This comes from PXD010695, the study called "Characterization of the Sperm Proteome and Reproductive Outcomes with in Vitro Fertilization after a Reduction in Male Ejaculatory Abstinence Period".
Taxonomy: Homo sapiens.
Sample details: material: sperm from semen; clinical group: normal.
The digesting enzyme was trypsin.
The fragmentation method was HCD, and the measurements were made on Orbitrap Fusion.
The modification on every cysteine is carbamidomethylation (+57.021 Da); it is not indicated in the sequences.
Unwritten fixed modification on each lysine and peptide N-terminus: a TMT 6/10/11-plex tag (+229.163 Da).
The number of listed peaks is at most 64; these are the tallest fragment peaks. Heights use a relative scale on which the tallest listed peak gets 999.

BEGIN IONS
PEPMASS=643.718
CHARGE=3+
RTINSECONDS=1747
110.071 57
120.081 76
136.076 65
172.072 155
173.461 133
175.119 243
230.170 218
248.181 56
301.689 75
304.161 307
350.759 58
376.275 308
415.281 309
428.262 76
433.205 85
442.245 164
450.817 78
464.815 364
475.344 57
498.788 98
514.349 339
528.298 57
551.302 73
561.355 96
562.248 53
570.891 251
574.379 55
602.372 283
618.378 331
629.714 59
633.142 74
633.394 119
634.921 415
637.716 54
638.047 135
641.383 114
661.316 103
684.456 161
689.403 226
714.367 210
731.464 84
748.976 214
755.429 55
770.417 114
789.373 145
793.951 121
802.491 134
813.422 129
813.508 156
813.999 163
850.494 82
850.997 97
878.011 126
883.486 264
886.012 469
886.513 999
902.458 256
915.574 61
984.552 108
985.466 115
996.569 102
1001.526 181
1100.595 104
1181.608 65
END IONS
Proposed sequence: LKEVVLQVEEER (very high, 99%)
PTMs: only the fixed ones
Calculated monoisotopic mass: 1928.1348 Da
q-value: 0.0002
Organism: Homo sapiens
Neutral mass: 1928.132 Da
Order taken from the database: none
Fragment annotation:
634.921 b7^2+
464.815 b4^2+
514.349 b5^2+
415.281 b3^2+
304.161 y2
902.458 y7
570.891 b6^2+
175.119 y1
230.170 cleaved tag
748.976 b9^2+
1001.526 y8
684.456 b8^2+
789.373 y6
638.047 prec-17^3+
878.011 b11^2+
793.951 y11^2+
1100.595 y9
661.316 y5
433.205 y3
350.759 b2^2+
637.716 prec-18^3+
562.248 y4